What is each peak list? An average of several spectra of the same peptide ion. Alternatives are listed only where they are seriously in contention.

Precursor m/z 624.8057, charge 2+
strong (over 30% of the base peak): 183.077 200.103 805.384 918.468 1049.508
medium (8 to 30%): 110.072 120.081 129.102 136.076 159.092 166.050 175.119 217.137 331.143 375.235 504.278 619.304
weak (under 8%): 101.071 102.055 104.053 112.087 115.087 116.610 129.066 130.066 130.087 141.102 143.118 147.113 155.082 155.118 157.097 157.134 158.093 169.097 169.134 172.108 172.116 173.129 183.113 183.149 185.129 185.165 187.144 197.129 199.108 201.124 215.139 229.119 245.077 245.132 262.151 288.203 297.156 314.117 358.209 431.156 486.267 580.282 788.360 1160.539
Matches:
* AQMLWDELSR	99%
PTMs: none
Calculated mass: 1247.5969 Da
Ion assignments: y1 +R 175.119, y2 +S 262.151, y3 +L 375.235, y4 +E 504.278, y5 +D 619.304, y6 +W 805.384, y7 +L 918.468, y8 +M 1049.508, b2 +AQ 200.103, b3 +M 331.143, y1-NH3 158.093, y3-NH3 358.209, y4-H2O 486.267, y6-NH3 788.360, y9-NH3 1160.539, y9-H2O 2+ 580.282, b2-NH3 183.077, b3-NH3 314.117, a2 172.108, LS-CO internal 173.129, LS-H2O internal 183.113, LS internal 201.124, ML-CO internal 217.137, DE internal 245.077, ML internal 245.132, WDE internal 431.156, imm. Q 101.071, imm. E 102.055, imm. M 104.053, imm. R-NH3 112.087, imm. W 159.092

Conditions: Sample organism: Escherichia coli. Fragmented by HCD.